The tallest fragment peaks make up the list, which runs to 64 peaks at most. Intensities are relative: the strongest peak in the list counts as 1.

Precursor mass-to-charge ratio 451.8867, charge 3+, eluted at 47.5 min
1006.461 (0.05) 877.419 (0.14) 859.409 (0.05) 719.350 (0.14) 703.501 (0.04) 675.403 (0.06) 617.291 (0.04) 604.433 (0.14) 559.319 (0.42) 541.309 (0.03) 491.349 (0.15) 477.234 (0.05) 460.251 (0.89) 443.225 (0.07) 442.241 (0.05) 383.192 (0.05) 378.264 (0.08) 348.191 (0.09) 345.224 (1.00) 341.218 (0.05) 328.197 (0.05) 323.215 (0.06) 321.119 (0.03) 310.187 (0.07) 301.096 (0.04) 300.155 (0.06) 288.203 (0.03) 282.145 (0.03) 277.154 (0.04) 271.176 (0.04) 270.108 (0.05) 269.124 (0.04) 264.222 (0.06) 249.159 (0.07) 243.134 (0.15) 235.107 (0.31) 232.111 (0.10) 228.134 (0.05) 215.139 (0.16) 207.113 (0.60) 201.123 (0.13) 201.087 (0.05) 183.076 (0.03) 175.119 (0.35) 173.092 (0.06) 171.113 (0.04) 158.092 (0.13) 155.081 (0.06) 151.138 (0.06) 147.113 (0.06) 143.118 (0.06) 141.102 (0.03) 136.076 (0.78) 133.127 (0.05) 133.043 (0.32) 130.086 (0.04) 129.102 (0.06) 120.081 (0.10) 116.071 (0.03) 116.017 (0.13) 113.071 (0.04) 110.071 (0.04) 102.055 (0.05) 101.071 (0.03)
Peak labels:
175.119  y1
288.203  y2
345.224  y3
460.251  y4
559.319  y5
719.350  y6
877.419  y8
1006.461  y9
235.107  b2
348.191  b3
477.234  b4
158.092  y1-NH3
271.176  y2-NH3
328.197  y3-NH3
442.241  y4-H2O
443.225  y4-NH3
541.309  y5-H2O
859.409  y8-H2O
617.291  b6-H2O
207.113  a2
143.118  internal-GL-CO
171.113  internal-GL
215.139  internal-LE-CO
243.134  internal-LE
249.159  internal-YL-CO
277.154  internal-YL
282.145  internal-LEG-H2O
300.155  internal-LEG
102.055  immonium E
133.043  immonium C(cam)
136.076  immonium Y
Ranking:
#1 AYLEGTC[Carbamidomethyl]VDGLR (high)
PTMs: carbamidomethylation on C7 | Molecular formula: C57H92N16O20S | Calculated monoisotopic mass: 1352.6395 Da | Matched intensity: 75% | Cleavages seen: 9 of 11 | Stretches of unproven order: A1-Y2, G5-T6

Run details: The sample was prepared from Homo sapiens. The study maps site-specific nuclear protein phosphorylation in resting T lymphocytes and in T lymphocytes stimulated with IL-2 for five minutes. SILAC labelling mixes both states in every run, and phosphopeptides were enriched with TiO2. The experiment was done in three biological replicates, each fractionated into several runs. Sample conditions: material: T lymphocyte nuclei; silac mix: resting vs IL-2 stimulated 5 min. Which fragmentation method? HCD.